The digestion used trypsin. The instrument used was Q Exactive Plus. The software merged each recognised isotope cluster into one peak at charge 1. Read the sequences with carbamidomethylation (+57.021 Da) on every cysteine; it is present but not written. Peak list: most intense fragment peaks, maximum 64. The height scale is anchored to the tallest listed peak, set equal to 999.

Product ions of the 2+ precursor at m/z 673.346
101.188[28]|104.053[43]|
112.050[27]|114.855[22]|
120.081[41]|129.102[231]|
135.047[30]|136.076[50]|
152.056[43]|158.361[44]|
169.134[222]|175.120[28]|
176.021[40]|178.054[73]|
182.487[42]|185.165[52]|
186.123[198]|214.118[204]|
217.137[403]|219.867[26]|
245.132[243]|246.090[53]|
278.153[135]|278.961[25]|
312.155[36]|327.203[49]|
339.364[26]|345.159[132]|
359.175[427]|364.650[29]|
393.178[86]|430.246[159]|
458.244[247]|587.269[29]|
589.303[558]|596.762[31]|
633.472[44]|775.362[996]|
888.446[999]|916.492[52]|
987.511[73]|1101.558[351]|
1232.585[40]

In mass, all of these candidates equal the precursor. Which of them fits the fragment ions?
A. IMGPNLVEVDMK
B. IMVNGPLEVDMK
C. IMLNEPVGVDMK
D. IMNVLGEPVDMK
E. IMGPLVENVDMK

D. Series b and y, matched ions: 5 for A, 7 for B, 5 for C, 11 for D and 5 for E.

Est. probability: 99%
Identified fragments: 104.053 immonium M | 129.102 y1-H2O | 186.123 internal-NV-CO | 214.118 internal-NV | 217.137 a2 | 245.132 b2 | 246.090 internal-MN | 278.153 y2 | 312.155 internal-PVD | 327.203 internal-NVL | 345.159 internal-MNV | 359.175 b3 | 393.178 y3 | 430.246 a4 | 458.244 b4 | 589.303 y5 | 775.362 y7 | 888.446 y8 | 987.511 y9 | 1101.558 y10 | 1232.585 y11